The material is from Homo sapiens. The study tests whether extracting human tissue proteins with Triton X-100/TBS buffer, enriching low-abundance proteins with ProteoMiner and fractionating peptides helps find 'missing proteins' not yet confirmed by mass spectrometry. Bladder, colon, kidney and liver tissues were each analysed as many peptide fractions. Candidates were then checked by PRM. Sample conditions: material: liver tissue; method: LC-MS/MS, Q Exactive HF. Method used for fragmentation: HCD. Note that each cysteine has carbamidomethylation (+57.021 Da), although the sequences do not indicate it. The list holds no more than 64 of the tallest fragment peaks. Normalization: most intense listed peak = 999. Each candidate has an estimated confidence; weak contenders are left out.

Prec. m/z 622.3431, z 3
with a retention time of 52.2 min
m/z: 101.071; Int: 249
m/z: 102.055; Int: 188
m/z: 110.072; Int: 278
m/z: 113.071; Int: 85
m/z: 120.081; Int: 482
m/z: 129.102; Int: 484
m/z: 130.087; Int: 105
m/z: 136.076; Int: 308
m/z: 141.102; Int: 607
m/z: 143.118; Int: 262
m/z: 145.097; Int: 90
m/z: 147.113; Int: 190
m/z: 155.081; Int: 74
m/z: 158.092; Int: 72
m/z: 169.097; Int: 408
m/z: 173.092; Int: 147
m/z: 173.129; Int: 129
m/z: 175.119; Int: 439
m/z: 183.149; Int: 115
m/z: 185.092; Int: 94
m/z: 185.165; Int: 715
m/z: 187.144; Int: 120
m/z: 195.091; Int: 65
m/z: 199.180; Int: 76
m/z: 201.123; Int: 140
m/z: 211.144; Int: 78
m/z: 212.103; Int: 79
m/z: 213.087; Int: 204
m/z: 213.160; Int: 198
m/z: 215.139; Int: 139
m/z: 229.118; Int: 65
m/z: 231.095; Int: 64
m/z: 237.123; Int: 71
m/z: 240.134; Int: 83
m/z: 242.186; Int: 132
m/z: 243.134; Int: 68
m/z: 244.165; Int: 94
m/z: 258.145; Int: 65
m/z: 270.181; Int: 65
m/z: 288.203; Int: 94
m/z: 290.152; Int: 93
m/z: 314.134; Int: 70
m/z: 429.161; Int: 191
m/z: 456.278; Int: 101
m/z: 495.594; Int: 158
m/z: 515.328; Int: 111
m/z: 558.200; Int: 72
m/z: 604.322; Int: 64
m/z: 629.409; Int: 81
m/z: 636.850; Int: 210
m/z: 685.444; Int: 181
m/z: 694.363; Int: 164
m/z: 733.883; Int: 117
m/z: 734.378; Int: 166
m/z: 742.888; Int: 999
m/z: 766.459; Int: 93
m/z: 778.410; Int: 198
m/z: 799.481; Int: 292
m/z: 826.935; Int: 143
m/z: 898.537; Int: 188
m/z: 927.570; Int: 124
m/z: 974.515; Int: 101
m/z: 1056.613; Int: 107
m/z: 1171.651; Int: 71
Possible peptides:
* VLPAPDTDEKNGLNLLR | 99%
Mods: none
Chemical formula: C81H137N23O27
Monoisotopic mass: 1864.0054 Da
Precursor mass error: +1.1 ppm
Share of listed intensity explained: 41%
Bonds covered: 12 of 16
From protein: Stalled ribosome sensor GCN1 (GCN1, Q92616)
Residues the ladder does not order: V1-L2, P5-D6, G12-L13, N14-L15
Peaks accounted for: 175.119 (y_1); 288.203 (y_2); 515.328 (y_4); 685.444 (y_6); 799.481 (y_7); 927.570 (y_8); 1056.613 (y_9); 1171.651 (y_10); 636.850 (y_11^2); 742.888 (y_13^2); 778.410 (y_14^2); 826.935 (y_15^2); 213.160 (b_2); 158.092 (y_1-17); 733.883 (y_13-18^2); 734.378 (y_13-17^2); 185.165 (a_2); 314.134 (internal-PDT); 429.161 (internal-PDTD); 102.055 (Imm-E)